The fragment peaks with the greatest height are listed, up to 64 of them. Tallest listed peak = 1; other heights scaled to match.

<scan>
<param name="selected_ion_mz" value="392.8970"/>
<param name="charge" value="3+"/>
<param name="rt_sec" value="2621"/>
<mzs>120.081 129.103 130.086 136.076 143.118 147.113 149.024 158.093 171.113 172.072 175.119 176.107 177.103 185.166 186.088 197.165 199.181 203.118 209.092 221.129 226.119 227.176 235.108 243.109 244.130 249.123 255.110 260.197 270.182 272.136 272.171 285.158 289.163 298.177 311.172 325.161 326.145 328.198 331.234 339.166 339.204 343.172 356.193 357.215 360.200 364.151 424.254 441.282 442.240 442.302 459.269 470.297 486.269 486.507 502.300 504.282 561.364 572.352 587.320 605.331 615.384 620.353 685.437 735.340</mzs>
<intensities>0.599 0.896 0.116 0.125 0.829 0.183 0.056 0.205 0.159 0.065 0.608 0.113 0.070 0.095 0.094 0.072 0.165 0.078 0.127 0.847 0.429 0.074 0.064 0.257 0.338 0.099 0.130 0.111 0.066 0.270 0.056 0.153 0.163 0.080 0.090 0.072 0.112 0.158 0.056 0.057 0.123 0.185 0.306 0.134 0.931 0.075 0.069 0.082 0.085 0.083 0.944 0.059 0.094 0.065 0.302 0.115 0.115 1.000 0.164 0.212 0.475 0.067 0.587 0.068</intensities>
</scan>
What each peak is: y1 +R 175.119; y2 +N 289.163; y3 +A 360.200; y4 +V 459.269; y5 +L 572.352; y6 +I 685.437; b2 +TF 249.123; b3 +D 364.151; b5 +KI 605.331; y1-NH3 158.093; y2-NH3 272.136; y3-NH3 343.172; y4-NH3 442.240; b5-H2O 587.320; a2 221.129; VA-CO internal 143.118; VA internal 171.113; AN internal 186.088; IL-CO internal 199.181; IL internal 227.176; DK internal 244.130; VAN internal 285.158; DKI internal 357.215; DKIL internal 470.297; FDKI internal 504.282; imm. F 120.081
Candidate peptides:
- TFDKILVANR - 99%
PTMs: none
Taxon: Homo sapiens
Neutral mass: 1175.669 Da
Stretches of unproven order: T1-F2

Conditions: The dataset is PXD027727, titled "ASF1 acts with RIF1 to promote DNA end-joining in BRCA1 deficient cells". Sample from Homo sapiens. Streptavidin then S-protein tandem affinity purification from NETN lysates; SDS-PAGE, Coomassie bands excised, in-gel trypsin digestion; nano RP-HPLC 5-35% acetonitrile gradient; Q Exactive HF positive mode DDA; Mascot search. Recorded for this sample: strain: HEK293T; material: cells; genotype: SFB tag knock-in at endogenous RIF1 N-terminus; treatment: bait: SFB-RIF1; extract: soluble fraction, tandem affinity purification. Enzymatic digestion was performed using trypsin. Instrument: Q Exactive HF, HCD.